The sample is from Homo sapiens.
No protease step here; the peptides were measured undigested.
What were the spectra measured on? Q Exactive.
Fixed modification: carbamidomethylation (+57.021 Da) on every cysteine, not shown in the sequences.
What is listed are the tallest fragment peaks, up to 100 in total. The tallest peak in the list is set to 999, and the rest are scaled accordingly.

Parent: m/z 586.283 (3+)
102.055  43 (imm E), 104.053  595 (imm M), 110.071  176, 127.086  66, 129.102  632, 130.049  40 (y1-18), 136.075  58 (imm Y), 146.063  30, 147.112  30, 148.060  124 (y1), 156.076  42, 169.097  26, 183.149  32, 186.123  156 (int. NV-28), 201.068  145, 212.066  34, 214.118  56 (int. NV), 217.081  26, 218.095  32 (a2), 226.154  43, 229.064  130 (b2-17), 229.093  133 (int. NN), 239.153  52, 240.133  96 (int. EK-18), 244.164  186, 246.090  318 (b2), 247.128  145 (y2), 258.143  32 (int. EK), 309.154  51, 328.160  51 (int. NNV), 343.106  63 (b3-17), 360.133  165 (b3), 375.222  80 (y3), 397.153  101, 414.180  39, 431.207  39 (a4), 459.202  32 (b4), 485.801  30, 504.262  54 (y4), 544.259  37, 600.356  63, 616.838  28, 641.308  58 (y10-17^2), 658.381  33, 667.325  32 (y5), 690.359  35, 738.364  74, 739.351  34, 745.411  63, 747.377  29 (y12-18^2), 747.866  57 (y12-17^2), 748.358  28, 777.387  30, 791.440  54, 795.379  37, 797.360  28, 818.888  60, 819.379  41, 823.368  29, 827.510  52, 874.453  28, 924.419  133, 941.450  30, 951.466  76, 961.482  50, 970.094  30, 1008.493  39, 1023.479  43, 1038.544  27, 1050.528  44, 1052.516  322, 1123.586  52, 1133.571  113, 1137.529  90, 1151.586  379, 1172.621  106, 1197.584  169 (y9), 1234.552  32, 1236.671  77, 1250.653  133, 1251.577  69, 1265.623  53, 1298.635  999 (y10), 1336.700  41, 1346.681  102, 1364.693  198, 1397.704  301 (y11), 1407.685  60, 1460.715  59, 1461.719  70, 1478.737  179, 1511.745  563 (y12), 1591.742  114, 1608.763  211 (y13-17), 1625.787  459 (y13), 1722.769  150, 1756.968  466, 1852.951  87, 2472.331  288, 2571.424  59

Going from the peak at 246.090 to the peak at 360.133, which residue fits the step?
The match is asparagine (N): gap 114.043, residue mass 114.043.

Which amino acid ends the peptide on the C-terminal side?
E, that is, glutamate.

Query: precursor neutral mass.
Take the m/z, subtract 1.00728, multiply what remains by 3, and you get 1755.827 Da.

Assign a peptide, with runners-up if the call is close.
MNNVTCTRIYEKVE
Estimated confidence: very high, 99%

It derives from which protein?
Fatty acid-binding protein 5 (FABP5, Q01469), residues 122 to 135.